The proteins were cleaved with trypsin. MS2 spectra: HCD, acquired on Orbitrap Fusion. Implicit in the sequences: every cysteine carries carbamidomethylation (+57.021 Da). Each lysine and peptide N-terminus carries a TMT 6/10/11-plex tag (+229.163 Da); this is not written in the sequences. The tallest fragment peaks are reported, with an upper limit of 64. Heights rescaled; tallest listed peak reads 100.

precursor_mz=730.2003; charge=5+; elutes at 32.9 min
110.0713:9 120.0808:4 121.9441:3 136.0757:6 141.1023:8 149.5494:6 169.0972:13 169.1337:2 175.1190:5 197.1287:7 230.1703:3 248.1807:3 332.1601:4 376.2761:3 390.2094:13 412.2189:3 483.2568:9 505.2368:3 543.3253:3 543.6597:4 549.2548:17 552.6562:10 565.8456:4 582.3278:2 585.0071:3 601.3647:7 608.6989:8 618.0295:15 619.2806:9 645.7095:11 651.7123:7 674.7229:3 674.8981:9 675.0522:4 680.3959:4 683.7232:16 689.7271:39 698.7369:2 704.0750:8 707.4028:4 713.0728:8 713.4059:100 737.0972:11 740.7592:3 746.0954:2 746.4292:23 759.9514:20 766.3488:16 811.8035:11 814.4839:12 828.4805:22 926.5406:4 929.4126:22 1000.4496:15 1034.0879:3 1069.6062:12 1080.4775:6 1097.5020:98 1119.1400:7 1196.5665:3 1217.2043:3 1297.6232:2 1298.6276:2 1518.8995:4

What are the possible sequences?
LKETAEAFLGHPVTNAVITVPAYFNDSQR
Conf.: near certain, 99%

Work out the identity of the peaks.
{"110.0713": "Imm-H", "120.0808": "Imm-F", "136.0757": "Imm-Y", "141.1023": "int. PA-CO", "169.0972": "int. PA", "169.1337": "int. PV-CO", "175.1190": "y1+", "197.1287": "int. PV", "230.1703": "tag ion", "332.1601": "int. PAY", "390.2094": "y3+", "412.2189": "int. PVTN", "483.2568": "int. PVTNA", "505.2368": "y4+", "549.2548": "y9++", "552.6562": "b11+++", "565.8456": "b6++", "582.3278": "int. PVTNAV", "585.0071": "b12+++", "601.3647": "b7++", "618.0295": "b13+++", "619.2806": "y5+", "651.7123": "b14+++", "674.8981": "b8++", "689.7271": "b15+++", "713.4059": "b16+++", "746.4292": "b17+++", "759.9514": "b10++", "766.3488": "y6+", "828.4805": "b11++", "926.5406": "b13++", "929.4126": "y7+", "1000.4496": "y8+", "1034.0879": "b15++", "1069.6062": "b16++", "1080.4775": "y9-NH3+", "1097.5020": "y9+", "1119.1400": "b17++", "1196.5665": "y10+", "1217.2043": "b19-H2O++", "1297.6232": "y11+", "1298.6276": "y11+ iso1", "1518.8995": "b10+"}